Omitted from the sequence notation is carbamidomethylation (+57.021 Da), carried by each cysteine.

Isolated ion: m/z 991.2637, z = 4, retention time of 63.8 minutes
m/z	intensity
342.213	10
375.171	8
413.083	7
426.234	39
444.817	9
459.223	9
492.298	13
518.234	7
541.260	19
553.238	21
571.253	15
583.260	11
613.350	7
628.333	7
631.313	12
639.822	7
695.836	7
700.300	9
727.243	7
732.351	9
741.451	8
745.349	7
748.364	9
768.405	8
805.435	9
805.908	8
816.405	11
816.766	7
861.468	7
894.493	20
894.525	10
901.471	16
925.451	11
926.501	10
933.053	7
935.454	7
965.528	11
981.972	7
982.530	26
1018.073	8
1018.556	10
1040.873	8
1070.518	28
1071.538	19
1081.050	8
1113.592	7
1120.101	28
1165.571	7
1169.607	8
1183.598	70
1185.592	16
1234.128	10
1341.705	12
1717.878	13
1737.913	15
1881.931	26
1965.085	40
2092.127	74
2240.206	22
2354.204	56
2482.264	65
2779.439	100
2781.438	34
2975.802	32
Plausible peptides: {"[Gln->pyro-Glu]-QPNFTEKLELPSLQDFGALLEEQSKEISTTIAFVR": "90%"}
Mass error: -2.6 ppm; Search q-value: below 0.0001; Protein's organism: Escherichia coli; Order not fixed by the main ion series: Q1-T5, K7-E9, S12-L13, Q14-D15, E22-I27, S28-I31, A32-R35
Annotated peaks:
- 426.234: internal-PSLQ
- 492.298: y4+
- 541.260: internal-PSLQD
- 553.238: b5-H2O+
- 571.253: b5+
- 700.300: b6+
- 894.493: y8+
- 982.530: y17++
- 1018.073: y18++
- 1070.518: b9+
- 1120.101: y20++
- 1165.571: b10-H2O+
- 1183.598: b10+
- 1341.705: y24++
- 1737.913: y15+
- 2092.127: y19+
- 2354.204: b21+
- 2482.264: y22+
- 2779.439: y25+

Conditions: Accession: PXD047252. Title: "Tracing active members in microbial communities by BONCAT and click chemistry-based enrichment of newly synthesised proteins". The study's record names Saccharomyces cerevisiae and Escherichia coli str. K-12 substr. W3110. For digestion, trypsin was used. MS/MS acquired on Bruker Daltonics timsTOF series.